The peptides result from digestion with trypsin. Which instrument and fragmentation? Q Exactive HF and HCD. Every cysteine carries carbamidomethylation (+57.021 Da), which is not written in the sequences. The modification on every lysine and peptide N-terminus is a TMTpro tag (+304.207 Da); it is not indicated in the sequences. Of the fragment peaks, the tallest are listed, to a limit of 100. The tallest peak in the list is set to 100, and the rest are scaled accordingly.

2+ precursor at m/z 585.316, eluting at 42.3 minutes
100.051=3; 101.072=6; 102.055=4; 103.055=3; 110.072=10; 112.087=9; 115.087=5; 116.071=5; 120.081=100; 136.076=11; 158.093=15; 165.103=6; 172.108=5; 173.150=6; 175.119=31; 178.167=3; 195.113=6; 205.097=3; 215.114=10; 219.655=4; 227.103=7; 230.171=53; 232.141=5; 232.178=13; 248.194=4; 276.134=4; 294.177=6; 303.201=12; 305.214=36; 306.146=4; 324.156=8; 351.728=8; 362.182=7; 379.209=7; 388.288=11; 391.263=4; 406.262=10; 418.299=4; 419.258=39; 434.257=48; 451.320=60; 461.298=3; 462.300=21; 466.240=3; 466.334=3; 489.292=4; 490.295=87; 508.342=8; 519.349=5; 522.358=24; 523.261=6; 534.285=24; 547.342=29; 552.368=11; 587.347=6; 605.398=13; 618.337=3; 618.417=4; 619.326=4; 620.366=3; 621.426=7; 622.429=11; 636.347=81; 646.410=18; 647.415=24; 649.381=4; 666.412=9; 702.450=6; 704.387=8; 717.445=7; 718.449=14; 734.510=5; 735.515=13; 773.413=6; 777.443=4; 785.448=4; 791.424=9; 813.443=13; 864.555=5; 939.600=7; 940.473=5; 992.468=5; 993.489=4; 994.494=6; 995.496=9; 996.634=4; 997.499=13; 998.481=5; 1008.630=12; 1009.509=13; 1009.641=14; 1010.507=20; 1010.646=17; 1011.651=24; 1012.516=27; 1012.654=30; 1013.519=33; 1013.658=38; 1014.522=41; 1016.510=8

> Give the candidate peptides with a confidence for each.
GGDLGSFGR
Confidence: 0.99

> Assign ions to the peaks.
175.12 is y1; 232.14 is y2; 379.21 is y3; 466.24 is y4; 523.26 is y5; 636.35 is y6; 419.26 is b2; 534.29 is b3; 704.39 is b5; 791.42 is b6; 158.09 is y1-NH3; 215.11 is y2-NH3; 362.18 is y3-NH3; 618.34 is y6-H2O; 619.33 is y6-NH3; 773.41 is b6-H2O; 391.26 is a2; 112.09 is immonium R-NH3; 120.08 is immonium F; 305.21 is tag ion

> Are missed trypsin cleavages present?
No.

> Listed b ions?
b2, b3, b5 and b6.